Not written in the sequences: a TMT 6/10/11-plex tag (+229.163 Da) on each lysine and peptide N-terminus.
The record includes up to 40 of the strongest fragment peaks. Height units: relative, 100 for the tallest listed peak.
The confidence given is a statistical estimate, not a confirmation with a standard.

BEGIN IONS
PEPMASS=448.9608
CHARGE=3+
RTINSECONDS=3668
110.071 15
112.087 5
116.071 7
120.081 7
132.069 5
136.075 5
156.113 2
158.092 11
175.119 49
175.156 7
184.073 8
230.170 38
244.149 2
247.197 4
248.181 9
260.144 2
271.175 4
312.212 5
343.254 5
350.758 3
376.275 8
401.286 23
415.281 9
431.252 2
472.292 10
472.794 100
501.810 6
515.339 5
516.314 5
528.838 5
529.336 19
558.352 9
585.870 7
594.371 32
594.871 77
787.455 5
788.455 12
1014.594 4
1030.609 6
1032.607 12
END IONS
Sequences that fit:
* IKEDIIR: uncertain, 50%
* IKEDILR: uncertain, 50%
Neutral mass: 1343.861 Da
Matched peaks (top candidate): R-NH3 immonium 112.087; y1-NH3+ 158.092; y1+ 175.119; tag ion 230.170; y2-NH3+ 271.175; b1+ 343.254; b2++ 350.758; y3+ 401.286; b3++ 415.281; b4++ 472.794; y6++ 501.810; y4+ 516.314; b5++ 529.336

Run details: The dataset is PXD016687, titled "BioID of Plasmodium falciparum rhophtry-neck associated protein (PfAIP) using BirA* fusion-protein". This one is from Plasmodium falciparum. Conditions of this sample: material: schizont-infected erythrocytes; genotype: PfAIP-2xFKBP-GFP with mCherry-FRB-BirA* ligase; extract: streptavidin enrichment of biotinylated proteins; method: TMT labelling, nanoLC-MS/MS Q Exactive Plus, positive DDA; mixed samples: rapalog-treated and untreated. Digestion of the proteins employed trypsin.